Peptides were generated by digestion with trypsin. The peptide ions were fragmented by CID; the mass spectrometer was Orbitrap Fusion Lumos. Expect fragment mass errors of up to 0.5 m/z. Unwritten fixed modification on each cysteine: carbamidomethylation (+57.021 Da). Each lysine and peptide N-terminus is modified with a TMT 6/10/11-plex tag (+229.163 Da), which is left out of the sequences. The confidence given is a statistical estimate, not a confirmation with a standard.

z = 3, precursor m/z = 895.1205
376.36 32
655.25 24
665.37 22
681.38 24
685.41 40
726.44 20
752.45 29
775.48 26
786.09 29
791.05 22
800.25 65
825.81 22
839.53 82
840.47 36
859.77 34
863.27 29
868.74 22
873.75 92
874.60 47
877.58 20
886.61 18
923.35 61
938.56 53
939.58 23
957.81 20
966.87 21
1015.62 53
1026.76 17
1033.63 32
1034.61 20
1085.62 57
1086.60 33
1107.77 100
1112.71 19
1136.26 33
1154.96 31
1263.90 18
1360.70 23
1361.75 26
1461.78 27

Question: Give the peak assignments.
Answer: 873.75 is b13++ | 839.53 is y6+ | 800.25 is b12++ | 923.35 is b14++ | 1085.62 is y8+ | 938.56 is y7+ | 840.47 is y6+ M+1 | 1086.60 is y8+ M+1 | 376.36 is y1+ | 1033.63 is b7+ | 1154.96 is b19++ | 752.45 is y5+ | 786.09 is y19+++ | 1461.78 is b11+ | 1360.70 is b10+ | 939.58 is y7+ M+1 | 791.05 is b12-H2O++ | 825.81 is y13++ | 665.37 is y4+ | 966.87 is b15++ | 726.44 is b5+ | 957.81 is b15-H2O++ | 1034.61 is b7+ M+1 | 1112.71 is b8-H2O+ or y18-H2O++

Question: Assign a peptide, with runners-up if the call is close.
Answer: VLNVAFCPDDTHFVSSSSDK
Est. probability: 99%

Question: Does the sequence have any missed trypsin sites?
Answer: No site was missed.

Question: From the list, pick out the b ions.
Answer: b5, b7, b10, b11, b12, b13, b14, b15 and b19.

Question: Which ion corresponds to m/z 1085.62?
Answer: At m/z 1085.62 the ion is y8+, which denotes the last 8 residues (FVSSSSDK), charge 1+.